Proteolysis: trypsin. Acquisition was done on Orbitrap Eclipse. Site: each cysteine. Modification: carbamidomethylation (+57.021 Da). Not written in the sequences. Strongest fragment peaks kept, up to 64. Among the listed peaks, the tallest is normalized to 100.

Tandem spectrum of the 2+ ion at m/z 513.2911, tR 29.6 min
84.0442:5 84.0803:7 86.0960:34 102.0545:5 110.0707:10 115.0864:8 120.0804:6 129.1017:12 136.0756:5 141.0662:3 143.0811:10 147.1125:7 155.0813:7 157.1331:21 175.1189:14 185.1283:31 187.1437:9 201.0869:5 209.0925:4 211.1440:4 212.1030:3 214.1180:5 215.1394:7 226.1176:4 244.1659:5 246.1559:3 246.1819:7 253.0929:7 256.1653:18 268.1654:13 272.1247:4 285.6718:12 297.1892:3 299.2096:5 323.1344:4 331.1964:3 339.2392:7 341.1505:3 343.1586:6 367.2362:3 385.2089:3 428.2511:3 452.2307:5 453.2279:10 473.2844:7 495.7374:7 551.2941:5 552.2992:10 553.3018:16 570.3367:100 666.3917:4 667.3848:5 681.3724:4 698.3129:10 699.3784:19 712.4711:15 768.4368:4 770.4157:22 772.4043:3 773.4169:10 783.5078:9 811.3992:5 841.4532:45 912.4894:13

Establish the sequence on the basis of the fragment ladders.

Precursor m/z 513.2911, charge 2+, neutral mass 1024.568 Da.

y fragments, read from the C-terminus, starting with one water and one proton (19.018):
y1 175.1189: +156.1011 = R
y2 246.1559: +71.0370 = A
y? 473.2844: +227.1285 = a gap (could be A + R, or L/I + N, or Q + V, in either order)
y? 570.3367: +97.0523 = P
y? 699.3784: +129.0417 = E
y? 770.4157: +71.0373 = A
y? 841.4532: +71.0375 = A
y? 912.4894: +71.0362 = A
The last y ion falls 113.09 short of MH+, which corresponds to L/I

Beginning at a proton (1.007), read the b ions from the N-terminus:
b2 185.1283: +184.1210 = a gap (could be A + L/I, in either order)
b3 256.1653: +71.0370 = A
b? 553.3018: +297.1365 = an unresolved gap

From these steps alone: LAAAEP[gap 227.1285]AR. Leu and Ile weigh the same, so both are written L.

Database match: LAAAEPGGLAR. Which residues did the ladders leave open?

227.1285 = GGL (calculated 227.127)
Its calculated mass is 1024.567 Da, and the precursor gives 1024.568.

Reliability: confident
Assigned peaks: 570.3367 y6, 841.4532 y9, 86.0960 imm. L/I, 185.1283 b2, 770.4157 y8, 157.1331 a2, 699.3784 y7, 256.1653 b3, 553.3018 b6, 175.1189 y1, 912.4894 y10, 285.6718 y6^2, 143.0811 internal AA, 115.0864 internal AA-CO, 473.2844 y5, 155.0813 internal PG, 343.1586 internal AAAE, 201.0869 internal AE, 102.0545 imm. E, 84.0442 imm. E-H2O, 214.1180 internal AAA, 272.1247 internal AAE, 681.3724 y7-H2O, 212.1030 internal PGG, 246.1559 y2